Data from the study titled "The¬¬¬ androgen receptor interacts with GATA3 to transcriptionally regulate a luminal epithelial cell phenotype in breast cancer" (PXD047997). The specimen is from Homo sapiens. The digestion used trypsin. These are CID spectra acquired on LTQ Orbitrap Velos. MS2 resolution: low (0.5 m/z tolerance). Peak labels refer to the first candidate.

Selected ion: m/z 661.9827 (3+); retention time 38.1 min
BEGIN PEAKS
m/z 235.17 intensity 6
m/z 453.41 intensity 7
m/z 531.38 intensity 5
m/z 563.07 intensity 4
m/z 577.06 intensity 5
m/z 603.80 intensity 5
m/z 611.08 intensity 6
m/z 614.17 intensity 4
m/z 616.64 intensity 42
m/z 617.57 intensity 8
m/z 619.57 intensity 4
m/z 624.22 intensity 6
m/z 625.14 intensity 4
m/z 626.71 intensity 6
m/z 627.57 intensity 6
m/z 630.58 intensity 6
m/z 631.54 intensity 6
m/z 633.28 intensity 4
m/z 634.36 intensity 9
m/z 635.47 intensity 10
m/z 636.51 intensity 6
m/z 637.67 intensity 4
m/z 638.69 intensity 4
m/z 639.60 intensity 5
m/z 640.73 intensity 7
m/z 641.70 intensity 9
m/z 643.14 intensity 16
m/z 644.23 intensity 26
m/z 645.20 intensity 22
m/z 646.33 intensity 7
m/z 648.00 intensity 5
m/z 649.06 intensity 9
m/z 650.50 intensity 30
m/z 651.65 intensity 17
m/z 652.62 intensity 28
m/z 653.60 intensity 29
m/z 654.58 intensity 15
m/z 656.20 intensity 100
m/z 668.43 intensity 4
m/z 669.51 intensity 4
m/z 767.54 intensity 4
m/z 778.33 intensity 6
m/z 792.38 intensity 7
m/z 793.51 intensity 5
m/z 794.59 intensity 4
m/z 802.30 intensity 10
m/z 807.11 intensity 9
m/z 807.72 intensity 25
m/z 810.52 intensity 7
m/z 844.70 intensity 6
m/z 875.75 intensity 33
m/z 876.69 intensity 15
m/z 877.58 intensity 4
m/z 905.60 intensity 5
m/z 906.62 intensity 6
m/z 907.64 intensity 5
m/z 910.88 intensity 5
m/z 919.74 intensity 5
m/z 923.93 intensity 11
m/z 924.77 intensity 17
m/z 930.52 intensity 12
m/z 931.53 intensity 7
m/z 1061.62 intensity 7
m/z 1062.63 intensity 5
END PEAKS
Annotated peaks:
656.20	precursor-H2O³⁺
616.64	y16³⁺
875.75	y15²⁺
930.52	y8
923.93	y16²⁺
802.30	y14²⁺
1061.62	y9
810.52	b7
931.53	y8+i
1062.63	y9+i
531.38	y9²⁺
905.60	b8-H2O
919.74	b16²⁺
Top candidate: HPFSINNLMSSSEQQHK
Match confidence: 0.99
Runners-up: n/a
Elemental formula: C84H130N26O28S
Monoisotopic mass: 1982.9269 Da
Explained intensity: 34%
Bond coverage: 7 of 16
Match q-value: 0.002
Species: Homo sapiens
Observed mass: 1982.926 Da